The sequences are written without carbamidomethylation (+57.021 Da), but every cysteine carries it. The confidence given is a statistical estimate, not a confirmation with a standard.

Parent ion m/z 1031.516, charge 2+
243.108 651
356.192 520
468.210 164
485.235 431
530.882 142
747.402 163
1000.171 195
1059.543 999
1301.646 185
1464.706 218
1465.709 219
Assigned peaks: 1059.54 [y10] | 243.11 [b2] | 356.19 [b3] | 485.24 [b4] | 1465.71 [y13+i] | 1464.71 [y13] | 1301.65 [y12] | 468.21 [b4-NH3] | 747.40 [y7]
Possible identities:
1. NQLEIYNQPSQAGPFDIK | 90%
Modified residues: none
Chemical formula: C92H140N24O30
Monoisotopic mass: 2061.0167 Da
Share of listed intensity explained: 91%
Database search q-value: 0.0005
Protein's organism: Mus musculus

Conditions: Sampled organism(s): Mus musculus. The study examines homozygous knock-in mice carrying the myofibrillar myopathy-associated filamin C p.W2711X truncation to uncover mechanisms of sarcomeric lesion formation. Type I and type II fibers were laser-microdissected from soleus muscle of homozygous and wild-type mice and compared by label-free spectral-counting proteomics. Experimental condition: material: soleus muscle fiber sarcoplasm, laser-microdissected; extract: tryptic digest. Protein digestion was performed with trypsin. The mass spectrometer used for acquisition was Q Exactive.